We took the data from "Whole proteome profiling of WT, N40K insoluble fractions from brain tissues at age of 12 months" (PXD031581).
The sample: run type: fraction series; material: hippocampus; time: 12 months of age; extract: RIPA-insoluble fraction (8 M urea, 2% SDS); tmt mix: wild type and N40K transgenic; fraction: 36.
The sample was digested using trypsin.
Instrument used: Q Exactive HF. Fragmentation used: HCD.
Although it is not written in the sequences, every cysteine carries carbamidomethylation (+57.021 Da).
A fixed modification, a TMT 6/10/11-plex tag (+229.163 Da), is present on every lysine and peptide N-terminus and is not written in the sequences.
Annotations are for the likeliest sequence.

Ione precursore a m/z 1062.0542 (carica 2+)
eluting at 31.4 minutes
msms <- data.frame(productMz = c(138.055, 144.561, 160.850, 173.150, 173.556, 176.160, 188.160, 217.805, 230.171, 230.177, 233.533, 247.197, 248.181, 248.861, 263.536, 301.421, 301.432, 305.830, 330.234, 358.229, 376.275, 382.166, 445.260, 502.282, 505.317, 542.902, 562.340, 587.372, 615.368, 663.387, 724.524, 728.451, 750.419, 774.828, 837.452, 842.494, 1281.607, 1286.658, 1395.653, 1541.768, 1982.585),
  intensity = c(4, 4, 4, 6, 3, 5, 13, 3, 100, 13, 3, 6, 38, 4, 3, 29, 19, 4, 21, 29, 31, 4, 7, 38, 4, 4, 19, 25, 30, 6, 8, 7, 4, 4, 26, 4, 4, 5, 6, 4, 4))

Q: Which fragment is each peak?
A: 376.275 y1+ +K, 505.317 y2+ +E, 562.340 y3+ +G, 663.387 y4+ +T, 750.419 y5+ +S, 837.452 y6+ +S, 1281.607 y10+, 1395.653 y11+ +N, 358.229 b1+ +Q, 445.260 b2+ +S, 502.282 b3+ +G, 615.368 b4+ +I, 728.451 b5+ +L, 842.494 b6+ +N, 1286.658 b10+, 330.234 a1+, 587.372 a4+, 230.171 intact tag

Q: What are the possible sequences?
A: QSGILNNSQDSSTGEK, confident, 99%

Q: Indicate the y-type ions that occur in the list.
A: y1, y2, y3, y4, y5, y6, y10 and y11.